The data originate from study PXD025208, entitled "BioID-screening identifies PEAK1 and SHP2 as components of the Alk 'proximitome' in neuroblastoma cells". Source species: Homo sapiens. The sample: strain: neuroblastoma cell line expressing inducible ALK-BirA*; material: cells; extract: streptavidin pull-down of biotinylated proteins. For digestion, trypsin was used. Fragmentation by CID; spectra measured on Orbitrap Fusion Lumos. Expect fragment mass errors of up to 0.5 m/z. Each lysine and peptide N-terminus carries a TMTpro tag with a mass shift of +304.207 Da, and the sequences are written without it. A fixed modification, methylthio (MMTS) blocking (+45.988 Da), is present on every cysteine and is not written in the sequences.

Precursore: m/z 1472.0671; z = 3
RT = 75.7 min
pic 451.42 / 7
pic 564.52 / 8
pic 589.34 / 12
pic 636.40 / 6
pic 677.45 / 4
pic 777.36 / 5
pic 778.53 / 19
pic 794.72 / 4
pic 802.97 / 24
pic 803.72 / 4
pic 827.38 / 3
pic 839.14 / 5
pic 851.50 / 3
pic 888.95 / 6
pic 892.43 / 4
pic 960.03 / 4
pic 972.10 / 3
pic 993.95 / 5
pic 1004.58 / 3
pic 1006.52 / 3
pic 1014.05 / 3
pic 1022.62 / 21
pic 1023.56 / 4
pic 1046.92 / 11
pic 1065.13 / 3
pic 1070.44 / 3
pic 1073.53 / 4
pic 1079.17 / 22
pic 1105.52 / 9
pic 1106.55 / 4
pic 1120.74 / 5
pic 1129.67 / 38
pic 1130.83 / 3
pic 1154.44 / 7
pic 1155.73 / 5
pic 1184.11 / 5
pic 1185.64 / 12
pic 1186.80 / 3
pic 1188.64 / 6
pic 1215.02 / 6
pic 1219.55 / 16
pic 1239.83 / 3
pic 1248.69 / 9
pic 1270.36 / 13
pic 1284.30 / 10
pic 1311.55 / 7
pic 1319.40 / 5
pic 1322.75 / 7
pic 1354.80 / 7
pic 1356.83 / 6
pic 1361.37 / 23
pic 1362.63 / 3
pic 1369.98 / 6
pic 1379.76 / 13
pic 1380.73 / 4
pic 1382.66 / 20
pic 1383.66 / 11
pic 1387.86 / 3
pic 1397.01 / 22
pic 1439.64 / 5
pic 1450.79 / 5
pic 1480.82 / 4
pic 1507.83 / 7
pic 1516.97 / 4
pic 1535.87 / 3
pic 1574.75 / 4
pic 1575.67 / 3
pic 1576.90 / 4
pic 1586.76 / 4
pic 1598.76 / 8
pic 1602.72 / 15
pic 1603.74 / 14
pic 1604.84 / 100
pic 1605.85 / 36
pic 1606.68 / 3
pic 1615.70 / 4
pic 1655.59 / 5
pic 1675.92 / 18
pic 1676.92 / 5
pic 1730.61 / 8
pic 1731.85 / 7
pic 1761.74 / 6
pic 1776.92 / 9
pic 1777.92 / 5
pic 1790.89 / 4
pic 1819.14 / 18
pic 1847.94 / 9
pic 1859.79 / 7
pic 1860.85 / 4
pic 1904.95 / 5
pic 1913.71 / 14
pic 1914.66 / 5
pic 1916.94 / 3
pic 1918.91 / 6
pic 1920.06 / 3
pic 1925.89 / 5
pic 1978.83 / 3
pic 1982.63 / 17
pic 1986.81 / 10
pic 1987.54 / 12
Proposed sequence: HFPCGNVNYGYQQQGLPLEAATAPGAGHYEDTILK
How sure: 99%
PTMs: only the fixed ones | Molecular formula: C185[13C]14H299N47[15N]4O58S2 | Precursor error: -0.3 ppm | Explained intensity: 70% | Backbone bonds with an ion: 26 of 34 | From protein: ALK tyrosine kinase receptor (ALK, Q9UM73) | Residues: 1576-1610 | Species: Homo sapiens | Measured neutral mass: 4413.179 Da | Order not shown by the fragments: H1-F2, P3-G5, G15-L16, P17-L18, E30-D31
Annotated peaks: 451.42: y1 | 564.52: y2 | 677.45: y3 | 778.53: y4 | 1022.62: y6 | 1185.64: y7 | 1322.75: y8 | 1379.76: y9 | 1450.79: y10 | 1507.83: y11 | 1604.84: y12 | 802.97: y12++ | 1675.92: y13 | 1776.92: y14 | 888.95: y14++ | 1847.94: y15 | 960.03: y16++ | 1129.67: y19++ | 1516.97: y26++ | 1598.76: y27++ | 1913.71: y33++ | 589.34: b2 | 892.43: b5 | 1006.52: b6 | 1105.52: b7 | 1219.55: b8 | 1382.66: b9 | 1439.64: b10 | 1602.72: b11 | 993.95: b14++ | 1079.17: b16++ | 1184.11: b18++ | 1248.69: b19++ | 1284.30: b20++ | 1819.14: b31++ | 1925.89: b33++ | 1982.63: b34++ | 1004.58: y6-H2O | 1361.37: b22-H2O++ | 1916.94: b33-H2O++ | 1574.75: a11 | 1986.81: b14 or y34++ | 1023.56: y6 M+1 | 1106.55: b7 M+1 | 1186.80: y7 M+1 | 1380.73: y9 M+1 | 1383.66: b9 M+1 | 1603.74: b11 M+1 | 1605.85: y12 M+1 | 1676.92: y13 M+1 | 1777.92: y14 M+1